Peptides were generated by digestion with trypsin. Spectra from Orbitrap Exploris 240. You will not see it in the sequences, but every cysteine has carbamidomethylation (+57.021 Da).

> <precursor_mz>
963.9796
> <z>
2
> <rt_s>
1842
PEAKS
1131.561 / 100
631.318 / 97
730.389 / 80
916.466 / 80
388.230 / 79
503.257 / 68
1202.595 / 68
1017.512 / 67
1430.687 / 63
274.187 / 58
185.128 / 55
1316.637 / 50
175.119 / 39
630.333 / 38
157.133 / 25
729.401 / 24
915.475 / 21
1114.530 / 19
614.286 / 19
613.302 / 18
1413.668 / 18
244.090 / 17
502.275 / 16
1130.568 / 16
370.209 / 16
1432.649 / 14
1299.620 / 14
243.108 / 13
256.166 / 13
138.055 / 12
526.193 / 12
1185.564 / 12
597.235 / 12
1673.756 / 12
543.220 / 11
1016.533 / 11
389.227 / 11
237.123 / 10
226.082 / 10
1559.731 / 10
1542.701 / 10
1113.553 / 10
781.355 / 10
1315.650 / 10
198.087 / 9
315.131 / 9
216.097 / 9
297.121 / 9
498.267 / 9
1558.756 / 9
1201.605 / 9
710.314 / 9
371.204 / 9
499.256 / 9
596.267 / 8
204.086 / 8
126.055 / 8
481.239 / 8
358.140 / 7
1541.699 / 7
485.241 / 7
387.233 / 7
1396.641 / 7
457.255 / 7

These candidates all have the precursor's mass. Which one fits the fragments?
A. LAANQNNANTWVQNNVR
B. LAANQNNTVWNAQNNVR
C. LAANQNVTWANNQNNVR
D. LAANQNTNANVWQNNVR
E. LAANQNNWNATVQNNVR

Answer: A
Count the b and y ions that match: 15 for A, 11 for B, 10 for C, 11 for D and 12 for E.

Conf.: 99%
Interpreted peaks: a2 = 157.133, y1 = 175.119, b2 = 185.128, b3 = 256.166, y2 = 274.187, b4 = 370.209, y3-17 = 371.204, y3 = 388.230, b5-17 = 481.239, y4-17 = 485.241, b5 = 498.267, y4 = 502.275, y5-17 = 613.302, y5 = 630.333, y6 = 729.401, y7 = 915.475, y8 = 1016.533, y9-17 = 1113.553, y9 = 1130.568, y10 = 1201.605, y11 = 1315.650